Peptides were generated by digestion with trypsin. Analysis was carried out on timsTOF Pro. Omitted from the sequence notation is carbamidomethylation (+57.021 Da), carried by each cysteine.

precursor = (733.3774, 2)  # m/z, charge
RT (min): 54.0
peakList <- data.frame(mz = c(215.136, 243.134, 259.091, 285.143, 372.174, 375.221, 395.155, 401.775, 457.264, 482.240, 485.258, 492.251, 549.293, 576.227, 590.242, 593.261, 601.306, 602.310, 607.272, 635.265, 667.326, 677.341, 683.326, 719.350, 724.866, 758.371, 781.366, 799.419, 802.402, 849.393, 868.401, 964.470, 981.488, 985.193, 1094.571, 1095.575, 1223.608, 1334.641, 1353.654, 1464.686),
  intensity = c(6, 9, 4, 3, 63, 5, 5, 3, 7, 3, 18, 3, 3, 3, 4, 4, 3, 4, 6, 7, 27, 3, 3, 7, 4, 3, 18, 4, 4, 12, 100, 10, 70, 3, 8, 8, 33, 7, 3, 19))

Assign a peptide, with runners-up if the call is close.
IEEILSNYEVEK
Probability correct: 99%

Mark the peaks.
215.14 a2 | 243.13 b2 | 259.09 int. EE | 372.17 b3 | 375.22 y3 | 457.26 a4 | 482.24 y8-H2O(2+) | 485.26 b4 | 667.33 y5 | 724.87 p-NH3(2+) | 781.37 y6 | 799.42 b7 | 868.40 y7 | 964.47 y8-NH3 | 981.49 y8 | 1094.57 y9 | 1095.58 y9 iso1 | 1223.61 y10 | 1334.64 y11-H2O

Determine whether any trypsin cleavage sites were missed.
No missed sites.

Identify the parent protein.
Vitellogenin domain-containing protein (pum2, A0A8C7PRF0, Oncorhynchus mykiss), residues 2117 to 2128 (shared; other genes: 3).

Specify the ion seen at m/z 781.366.
m/z 781.366 is y6: the last 6 residues (NYEVEK), charge 1+.